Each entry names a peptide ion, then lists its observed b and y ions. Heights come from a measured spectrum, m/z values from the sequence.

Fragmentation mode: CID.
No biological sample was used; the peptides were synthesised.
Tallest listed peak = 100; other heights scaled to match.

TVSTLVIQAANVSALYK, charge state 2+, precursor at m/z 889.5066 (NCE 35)
288.155; 1 [b3]
310.176; 10 [y2]
389.203; 1 [b4]
423.260; 13 [y3]
433.243; 1 [y8(2+)]
468.761; 1 [y9(2+)]
494.297; 89 [y4]
502.287; 3 [b5]
581.329; 34 [y5]
589.332; 1 [y11(2+)]
601.356; 7 [b6]
638.867; 1 [y12(2+)]
680.398; 20 [y6]
695.409; 1 [y13(2+)]
714.440; 6 [b7]
789.448; 5 [y15(2+)]
794.441; 36 [y7]
838.983; 3 [y16(2+)]
842.498; 12 [b8]
865.478; 41 [y8]
913.535; 12 [b9]
936.515; 36 [y9]
984.572; 12 [b10]
1064.573; 39 [y10]
1098.615; 13 [b11]
1177.658; 36 [y11]
1197.684; 36 [b12]
1276.726; 21 [y12]
1284.716; 100 [b13]
1355.753; 17 [b14]
1389.810; 3 [y13]
1468.837; 14 [b15]
1490.858; 1 [y14]
1577.890; 1 [y15]
1631.900; 17 [b16]

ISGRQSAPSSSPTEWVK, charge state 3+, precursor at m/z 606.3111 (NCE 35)
201.123; 1 [b2]
216.634; 1 [y3(2+)]
246.181; 1 [y2]
258.145; 1 [b3]
350.690; 15 [b7(2+)]
380.205; 18 [y6(2+)]
399.217; 7 [b8(2+)]
423.721; 4 [y7(2+)]
432.261; 3 [y3]
442.733; 10 [b9(2+)]
467.237; 1 [y8(2+)]
486.249; 7 [b10(2+)]
529.765; 30 [b11(2+)]
542.305; 2 [b5]
559.280; 93 [y10(2+)]
561.303; 3 [y4]
594.798; 100 [y11(2+)]
629.337; 5 [b6]
638.314; 1 [y12(2+)]
662.351; 2 [y5]
693.336; 2 [b14(2+)]
700.374; 87 [b7]
702.344; 5 [y13(2+)]
759.404; 55 [y6]
780.394; 1 [y14(2+)]
786.376; 4 [b15(2+)]
808.905; 24 [y15(2+)]
835.910; 13 [b16(2+)]
846.436; 13 [y7]
852.421; 21 [y16(2+)]
884.458; 4 [b9]
933.468; 11 [y8]
971.490; 3 [b10]
1020.500; 8 [y9]
1058.522; 5 [b11]
1117.552; 17 [y10]
1188.589; 1 [y11]
1256.623; 1 [b13]

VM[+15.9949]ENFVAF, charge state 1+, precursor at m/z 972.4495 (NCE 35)
336.192; 1 [y3]
376.154; 5 [b3]
483.260; 2 [y4]
490.197; 13 [b4]
597.303; 1 [y5]
637.265; 40 [b5]
726.346; 22 [y6]
736.333; 100 [b6]
807.371; 65 [b7]
873.381; 3 [y7]

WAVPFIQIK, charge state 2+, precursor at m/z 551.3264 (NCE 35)
251.173; 1 [y4(2+)]
258.124; 43 [b2]
260.197; 1 [y2]
324.708; 1 [y5(2+)]
357.192; 41 [b3]
373.234; 3 [y6(2+)]
388.255; 1 [y3]
422.768; 10 [y7(2+)]
454.245; 1 [b4]
458.287; 1 [y8(2+)]
501.340; 1 [y4]
601.313; 1 [b5]
648.408; 1 [y5]
714.397; 1 [b6]
745.461; 100 [y6]
842.456; 1 [b7]
844.529; 23 [y7]
915.566; 3 [y8]
955.540; 2 [b8]